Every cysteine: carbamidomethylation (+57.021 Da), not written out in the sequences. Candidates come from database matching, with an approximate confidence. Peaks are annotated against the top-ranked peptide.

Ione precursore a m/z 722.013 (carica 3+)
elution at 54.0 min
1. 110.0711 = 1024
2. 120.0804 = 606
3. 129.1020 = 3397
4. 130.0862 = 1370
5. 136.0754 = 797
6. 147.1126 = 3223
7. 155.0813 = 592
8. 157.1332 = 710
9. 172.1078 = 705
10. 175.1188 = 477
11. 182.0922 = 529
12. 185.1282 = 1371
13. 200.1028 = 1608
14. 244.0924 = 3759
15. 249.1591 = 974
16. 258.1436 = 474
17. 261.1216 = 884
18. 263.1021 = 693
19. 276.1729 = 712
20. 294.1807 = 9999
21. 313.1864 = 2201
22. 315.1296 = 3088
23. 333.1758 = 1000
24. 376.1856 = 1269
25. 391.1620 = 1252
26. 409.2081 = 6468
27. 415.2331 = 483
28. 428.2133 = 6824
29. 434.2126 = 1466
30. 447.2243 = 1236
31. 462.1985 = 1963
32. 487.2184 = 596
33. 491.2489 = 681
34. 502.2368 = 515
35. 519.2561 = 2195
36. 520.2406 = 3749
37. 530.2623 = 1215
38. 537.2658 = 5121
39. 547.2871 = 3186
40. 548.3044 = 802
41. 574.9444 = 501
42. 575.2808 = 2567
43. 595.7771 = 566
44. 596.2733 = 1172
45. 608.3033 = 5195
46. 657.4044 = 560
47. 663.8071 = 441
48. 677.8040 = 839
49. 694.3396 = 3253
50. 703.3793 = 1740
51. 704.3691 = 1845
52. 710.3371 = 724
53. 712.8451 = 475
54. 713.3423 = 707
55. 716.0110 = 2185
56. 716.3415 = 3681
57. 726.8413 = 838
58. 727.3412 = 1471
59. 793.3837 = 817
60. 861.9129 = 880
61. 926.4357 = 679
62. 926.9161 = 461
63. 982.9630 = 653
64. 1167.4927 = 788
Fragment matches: 110.0711 [imm(H)] | 129.1020 [y1-H2O] | 130.0862 [y1-NH3] | 136.0754 [imm(Y)] | 147.1126 [y1] | 172.1078 [a2] | 182.0922 [b2-H2O] | 200.1028 [b2] | 258.1436 [y2-H2O] | 313.1864 [b3] | 333.1758 [y3] | 595.7771 [b10-H2O 2+] | 596.2733 [b10-NH3 2+] | 677.8040 [b11-NH3 2+] | 694.3396 [y6] | 716.0110 [parent-H2O 3+] | 716.3415 [parent-NH3 3+] | 726.8413 [b12-H2O 2+] | 727.3412 [b12-NH3 2+] | 793.3837 [y13 2+] | 861.9129 [y14 2+] | 926.4357 [y15 2+] | 982.9630 [y16 2+]
Candidate: QALEHKDRDDYVPYTGEK
Certainty: 0.90
Molecular formula: C94H142N26O33 | Monoisotopic mass: 2163.0233 Da | Bonds covered: 7 of 17 | Protein match: Tropomodulin-3 (Tmod3, Q9JHJ0) | Location: 76-93 | Residues whose order the peaks leave open: Q1-A2, K6-V12, P13-T15, G16-E17

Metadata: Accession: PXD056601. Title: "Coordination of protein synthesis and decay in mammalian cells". The sample was prepared from Mus musculus. For digestion, trypsin was used. Tandem mass spectra were obtained on Orbitrap Exploris 480 by means of HCD fragmentation.